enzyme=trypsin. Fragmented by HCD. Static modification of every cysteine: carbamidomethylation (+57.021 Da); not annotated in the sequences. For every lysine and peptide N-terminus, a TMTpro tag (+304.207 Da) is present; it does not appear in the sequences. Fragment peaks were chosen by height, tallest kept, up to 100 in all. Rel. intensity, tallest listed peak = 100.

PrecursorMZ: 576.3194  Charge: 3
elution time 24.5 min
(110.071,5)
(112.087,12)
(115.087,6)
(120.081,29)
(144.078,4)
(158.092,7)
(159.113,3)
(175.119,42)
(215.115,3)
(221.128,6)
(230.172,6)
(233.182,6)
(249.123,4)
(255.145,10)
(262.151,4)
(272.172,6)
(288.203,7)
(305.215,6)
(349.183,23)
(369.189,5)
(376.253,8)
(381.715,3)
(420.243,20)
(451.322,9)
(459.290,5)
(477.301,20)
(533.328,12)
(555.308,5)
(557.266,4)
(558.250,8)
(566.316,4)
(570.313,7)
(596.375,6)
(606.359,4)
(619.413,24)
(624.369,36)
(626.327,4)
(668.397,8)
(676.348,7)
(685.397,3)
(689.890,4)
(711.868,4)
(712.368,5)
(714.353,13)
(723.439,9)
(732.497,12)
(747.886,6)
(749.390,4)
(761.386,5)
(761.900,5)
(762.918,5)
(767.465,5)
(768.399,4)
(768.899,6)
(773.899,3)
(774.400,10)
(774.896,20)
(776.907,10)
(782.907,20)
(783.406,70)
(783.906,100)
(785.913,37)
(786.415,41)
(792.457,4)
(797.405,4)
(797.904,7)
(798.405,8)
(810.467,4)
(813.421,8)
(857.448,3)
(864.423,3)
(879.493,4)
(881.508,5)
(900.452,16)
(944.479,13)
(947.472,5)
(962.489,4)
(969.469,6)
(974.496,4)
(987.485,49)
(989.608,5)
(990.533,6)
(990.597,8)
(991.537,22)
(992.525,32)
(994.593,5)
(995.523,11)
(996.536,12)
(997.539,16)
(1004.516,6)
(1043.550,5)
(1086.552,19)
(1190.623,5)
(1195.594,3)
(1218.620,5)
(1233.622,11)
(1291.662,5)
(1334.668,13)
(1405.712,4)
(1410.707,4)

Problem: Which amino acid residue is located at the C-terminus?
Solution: Arginine [R].

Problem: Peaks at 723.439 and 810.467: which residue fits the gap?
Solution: The separation is 87.028, consistent with serine (S) at residue mass 87.032.

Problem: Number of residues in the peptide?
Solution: 13 amino acid residues.

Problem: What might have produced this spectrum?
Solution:
1. ATFVSSVRPESSR (0.99)

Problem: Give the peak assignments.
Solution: 112.087: immonium R-NH3 | 120.081: immonium F | 158.092: y1-NH3+ | 175.119: y1+ | 262.151: y2+ | 305.215: intact tag | 349.183: y3+ | 376.253: b1+ | 459.290: b2-H2O+ | 477.301: b2+ | 557.266: y5-H2O+ | 558.250: y5-NH3+ | 570.313: precursor-H2O+++ | 596.375: a3+ | 606.359: b3-H2O+ | 624.369: b3+ | 676.348: y12++ | 689.890: b10++ | 714.353: y6-NH3+ | 723.439: b4+ | 768.399: b12-NH3++ | 768.899: b12-NH3++ isotope | 792.457: b5-H2O+ | 810.467: b5+ | 813.421: y7-NH3+ | 879.493: b6-H2O+ | 900.452: y8-NH3+ | 987.485: y9-NH3+ | 1004.516: y9+ | 1086.552: y10-NH3+ | 1233.622: y11-NH3+ | 1334.668: y12-NH3+

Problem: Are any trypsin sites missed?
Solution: There are none.

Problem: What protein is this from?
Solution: Taperin (TPRN, Q4KMQ1), residues 637 to 649.

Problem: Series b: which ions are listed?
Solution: b1, b2, b3, b4, b5 and b10.